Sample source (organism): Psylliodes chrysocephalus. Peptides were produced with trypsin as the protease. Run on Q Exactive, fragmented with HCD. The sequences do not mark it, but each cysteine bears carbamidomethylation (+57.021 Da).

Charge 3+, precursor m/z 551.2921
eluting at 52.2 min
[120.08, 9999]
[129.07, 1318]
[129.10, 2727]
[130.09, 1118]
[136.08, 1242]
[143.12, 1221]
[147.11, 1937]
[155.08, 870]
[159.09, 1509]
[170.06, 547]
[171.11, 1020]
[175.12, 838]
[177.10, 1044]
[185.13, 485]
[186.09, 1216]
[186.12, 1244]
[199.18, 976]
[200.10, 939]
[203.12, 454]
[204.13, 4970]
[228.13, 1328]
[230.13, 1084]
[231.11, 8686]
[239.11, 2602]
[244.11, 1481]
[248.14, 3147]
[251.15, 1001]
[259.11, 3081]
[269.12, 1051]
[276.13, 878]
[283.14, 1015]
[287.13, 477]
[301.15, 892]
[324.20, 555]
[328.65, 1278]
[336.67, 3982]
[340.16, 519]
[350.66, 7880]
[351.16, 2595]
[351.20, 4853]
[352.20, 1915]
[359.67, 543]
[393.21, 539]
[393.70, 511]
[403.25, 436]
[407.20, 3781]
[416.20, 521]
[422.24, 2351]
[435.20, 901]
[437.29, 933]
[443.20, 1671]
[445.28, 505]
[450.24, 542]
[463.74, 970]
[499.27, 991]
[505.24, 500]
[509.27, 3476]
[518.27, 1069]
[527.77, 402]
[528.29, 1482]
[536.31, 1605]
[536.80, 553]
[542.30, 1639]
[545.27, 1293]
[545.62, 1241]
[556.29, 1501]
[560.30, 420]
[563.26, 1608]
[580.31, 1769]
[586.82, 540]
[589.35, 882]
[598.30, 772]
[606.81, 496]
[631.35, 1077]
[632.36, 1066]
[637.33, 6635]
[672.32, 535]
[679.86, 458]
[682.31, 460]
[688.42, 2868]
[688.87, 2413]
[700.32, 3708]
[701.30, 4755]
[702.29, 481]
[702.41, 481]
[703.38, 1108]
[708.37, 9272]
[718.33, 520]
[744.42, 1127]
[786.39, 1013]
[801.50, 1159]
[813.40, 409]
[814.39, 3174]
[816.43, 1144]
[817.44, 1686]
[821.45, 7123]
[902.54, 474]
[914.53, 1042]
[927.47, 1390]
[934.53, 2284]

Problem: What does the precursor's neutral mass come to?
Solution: 1650.854 Da, where the mass equals 3 times (m/z − 1.00728).

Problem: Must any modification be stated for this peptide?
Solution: No reportable modification.

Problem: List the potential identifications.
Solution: QFGFTHIIAGASAFGK 0.99

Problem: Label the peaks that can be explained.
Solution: 120.08 immonium F, 129.07 int AG, 129.10 y1-H2O, 130.09 y1-NH3, 147.11 y1, 185.13 int IA, 186.12 y2-H2O, 200.10 int AGA, 204.13 y2, 239.11 int TH, 248.14 a2, 251.15 int HI, 259.11 b2-NH3, 276.13 b2, 287.13 int AGAS, 350.66 b6-H2O^2+, 351.20 y3, 352.20 int THI, 359.67 b6^2+, 407.20 b7-H2O^2+, 422.24 y4, 443.20 int GFTH, 463.74 b8-H2O^2+, 499.27 b9-H2O^2+, 509.27 y5, 527.77 b10-H2O^2+, 536.31 y11^2+, 545.62 precursor-NH3^3+, 563.26 b5-H2O, 580.31 y6, 586.82 y12^2+, 606.81 b12-H2O^2+, 637.33 y7, 679.86 y14-H2O^2+, 688.87 y14^2+, 700.32 b6-H2O, 701.30 b6-NH3, 708.37 y8, 718.33 b6, 813.40 b7-H2O, 814.39 b7-NH3, 821.45 y9, 927.47 b8-NH3, 934.53 y10